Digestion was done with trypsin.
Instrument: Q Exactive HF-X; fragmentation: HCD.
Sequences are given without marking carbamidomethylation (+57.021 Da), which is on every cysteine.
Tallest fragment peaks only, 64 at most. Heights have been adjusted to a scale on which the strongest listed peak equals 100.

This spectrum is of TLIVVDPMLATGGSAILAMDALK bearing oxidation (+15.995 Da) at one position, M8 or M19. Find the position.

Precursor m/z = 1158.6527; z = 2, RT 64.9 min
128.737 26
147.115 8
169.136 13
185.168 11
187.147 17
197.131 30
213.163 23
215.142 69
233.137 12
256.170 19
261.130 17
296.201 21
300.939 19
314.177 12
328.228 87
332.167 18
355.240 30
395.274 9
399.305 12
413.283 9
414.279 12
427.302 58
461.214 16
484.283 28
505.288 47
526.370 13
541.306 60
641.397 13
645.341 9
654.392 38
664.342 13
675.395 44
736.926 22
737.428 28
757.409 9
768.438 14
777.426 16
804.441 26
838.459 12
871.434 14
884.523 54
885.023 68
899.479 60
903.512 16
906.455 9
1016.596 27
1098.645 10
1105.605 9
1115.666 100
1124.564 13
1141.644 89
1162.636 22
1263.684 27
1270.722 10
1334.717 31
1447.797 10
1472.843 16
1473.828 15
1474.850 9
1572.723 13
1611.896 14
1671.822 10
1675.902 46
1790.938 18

The site that agrees with y12 at 1162.636, y13 at 1263.684 and y14 at 1334.717 is M19 and not M8. With the modification at M19, the peptide reads TLIVVDPMLATGGSAILAM[Oxidation]DALK.

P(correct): 99%
Assignments: 147.115 y1, 187.147 a2, 197.131 b2-H2O, 215.142 b2, 314.177 int VVD, 328.228 b3, 332.167 int LAM[Oxidation], 399.305 a4, 427.302 b4, 526.370 b5, 641.397 b6, 664.342 y6, 777.426 y7, 838.459 y17++, 1105.605 y11, 1162.636 y12, 1263.684 y13, 1270.722 y14-CH4SO, 1334.717 y14, 1447.797 y15, 1611.896 y17-CH4SO, 1675.902 y17, 1790.938 y18